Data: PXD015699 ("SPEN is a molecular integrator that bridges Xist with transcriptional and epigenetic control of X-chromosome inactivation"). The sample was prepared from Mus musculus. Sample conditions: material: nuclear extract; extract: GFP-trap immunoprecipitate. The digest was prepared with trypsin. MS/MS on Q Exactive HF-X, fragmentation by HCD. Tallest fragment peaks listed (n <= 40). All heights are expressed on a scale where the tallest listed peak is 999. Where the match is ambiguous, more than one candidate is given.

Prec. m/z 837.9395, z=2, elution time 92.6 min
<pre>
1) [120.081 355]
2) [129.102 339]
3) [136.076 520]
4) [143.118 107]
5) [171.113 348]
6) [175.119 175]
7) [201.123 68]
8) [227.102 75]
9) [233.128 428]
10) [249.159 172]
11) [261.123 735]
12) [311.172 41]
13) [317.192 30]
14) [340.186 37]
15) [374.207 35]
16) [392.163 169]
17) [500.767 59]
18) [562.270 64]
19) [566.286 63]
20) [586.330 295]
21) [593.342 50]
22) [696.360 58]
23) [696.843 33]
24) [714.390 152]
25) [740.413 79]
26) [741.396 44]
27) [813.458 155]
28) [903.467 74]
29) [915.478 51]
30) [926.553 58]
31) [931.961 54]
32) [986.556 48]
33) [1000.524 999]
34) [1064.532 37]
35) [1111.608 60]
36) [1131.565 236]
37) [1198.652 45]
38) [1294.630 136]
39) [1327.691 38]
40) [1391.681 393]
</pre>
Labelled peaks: 120.081 = imm F | 136.076 = imm Y | 143.118 = a2 | 171.113 = b2 | 175.119 = y1 | 233.128 = PY-CO internal | 261.123 = PY internal | 317.192 = y3 | 374.207 = LPY internal | 392.163 = PYM internal | 500.767 = y8 2+ | 566.286 = y9 2+ | 593.342 = y5 | 740.413 = y6 | 903.467 = y7 | 1000.524 = y8 | 1064.532 = b9-H2O | 1131.565 = y9 | 1294.630 = y10 | 1391.681 = y11
Leading candidate: VALPYMPYFYIAAR
Assignment confidence: 99%
Modifications: none; Elemental formula: C83H119N17O18S; Monoisotopic mass: 1673.8640 Da; Error: +0.3 ppm; Intensity explained: 73%; Backbone bonds with an ion: 10 of 13; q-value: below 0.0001; Protein match: DNA polymerase epsilon catalytic subunit A (Pole, Q9WVF7); Taxon: Mus musculus; Precursor neutral mass: 1673.864 Da; Residues the ladder does not order: V1-A2, Y10-I11